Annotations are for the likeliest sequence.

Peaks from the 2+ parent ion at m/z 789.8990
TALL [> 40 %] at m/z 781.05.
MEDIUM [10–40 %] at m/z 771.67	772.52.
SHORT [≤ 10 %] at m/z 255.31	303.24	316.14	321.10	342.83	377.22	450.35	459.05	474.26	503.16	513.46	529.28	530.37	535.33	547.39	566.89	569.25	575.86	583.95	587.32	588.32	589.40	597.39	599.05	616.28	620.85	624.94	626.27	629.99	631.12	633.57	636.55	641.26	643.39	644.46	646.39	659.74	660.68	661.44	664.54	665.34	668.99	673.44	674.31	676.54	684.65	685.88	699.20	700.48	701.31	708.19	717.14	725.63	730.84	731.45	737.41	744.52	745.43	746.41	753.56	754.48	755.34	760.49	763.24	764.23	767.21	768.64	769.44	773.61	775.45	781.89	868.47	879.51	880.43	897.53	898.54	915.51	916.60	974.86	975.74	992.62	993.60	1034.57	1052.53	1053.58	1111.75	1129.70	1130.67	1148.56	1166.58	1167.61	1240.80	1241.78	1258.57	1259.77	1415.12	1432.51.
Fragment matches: {"781.05": "parent-H2O 2+", "1052.53": "y9", "587.32": "y5", "725.63": "y13 2+", "1166.58": "y10", "915.51": "y8", "992.62": "b9", "668.99": "y12 2+", "1167.61": "y10 13C", "633.57": "y11 2+", "450.35": "y4", "898.54": "y8-NH3", "1258.57": "b11", "583.95": "y10 2+", "1129.70": "b10", "700.48": "y6", "993.60": "b9 13C", "1053.58": "y9 13C", "321.10": "y3", "1240.80": "b11-H2O", "916.60": "y8 13C", "1259.77": "b11 13C", "701.31": "y6 13C", "1130.67": "b10 13C", "588.32": "y5 13C"}
Possible identities: {"ELAVNHQSLHESSK": "99%"}
Modifications: none | Chemical formula: C66H107N21O24 | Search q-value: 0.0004 | Source protein: Uncharacterized protein YxbC (yxbC, P46327) | Residues: 264-277 | Order not shown by the fragments: Q7-S8, S12-K14

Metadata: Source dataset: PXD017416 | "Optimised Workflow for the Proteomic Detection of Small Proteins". Sample origin: Bacillus subtilis subsp. subtilis str. 168. It compares small protein enrichment on small-pore solid phase material, alternative proteases to trypsin (Lys-C, Arg-C, chymotrypsin) and a proteogenomic search database, and applies the protocol to cells grown under 14 conditions. Recorded for this sample: strain: 168 trp+; material: cells; extract: trypsin digest; method: LTQ Orbitrap Elite, CID. Protease used: trypsin. Fragmentation was carried out by CID. Fragment masses are of low resolution, good to about 0.5 m/z.